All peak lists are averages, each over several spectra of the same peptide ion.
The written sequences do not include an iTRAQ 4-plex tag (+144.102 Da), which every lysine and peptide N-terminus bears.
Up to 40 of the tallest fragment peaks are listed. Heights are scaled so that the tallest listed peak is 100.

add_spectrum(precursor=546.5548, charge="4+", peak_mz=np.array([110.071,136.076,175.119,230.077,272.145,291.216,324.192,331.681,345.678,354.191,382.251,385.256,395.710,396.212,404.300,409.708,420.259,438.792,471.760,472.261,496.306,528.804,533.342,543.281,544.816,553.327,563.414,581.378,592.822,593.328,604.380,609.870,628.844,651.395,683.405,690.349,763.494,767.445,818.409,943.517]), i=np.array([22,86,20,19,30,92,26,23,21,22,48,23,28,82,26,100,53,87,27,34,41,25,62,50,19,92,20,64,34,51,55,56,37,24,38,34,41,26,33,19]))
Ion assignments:
- 291.22: y1 +K
- 563.41: y2 +K
- 763.49: y4 +AE
- 382.25: y4^2+
- 438.79: y5^2+ +I
- 496.31: y6^2+ +D
- 553.33: y7^2+ +N
- 609.87: y8^2+ +L
- 683.41: y9^2+ +F
- 396.21: b2 +NH
- 543.28: b3 +F
- 272.15: b3^2+
- 690.35: b4 +F
- 345.68: b4^2+
- 818.41: b5 +Q
- 409.71: b5^2+
- 544.82: y7-NH3^2+
- 230.08: int. ND
- 110.07: imm. H
Shortlist:
1) NHFFQFLNDIAEKK (99%)
Modified residues: only the fixed ones
Molecular formula: C94[13C]9H155N24[15N]3O25
Matched intensity: 55%
Cleavages seen: 11 of 13
Protein's organism: Plasmodium falciparum
Residues the ladder does not order: N1-H2, A11-E12

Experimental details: Species sampled: Plasmodium falciparum. Peptide fragmentation: HCD.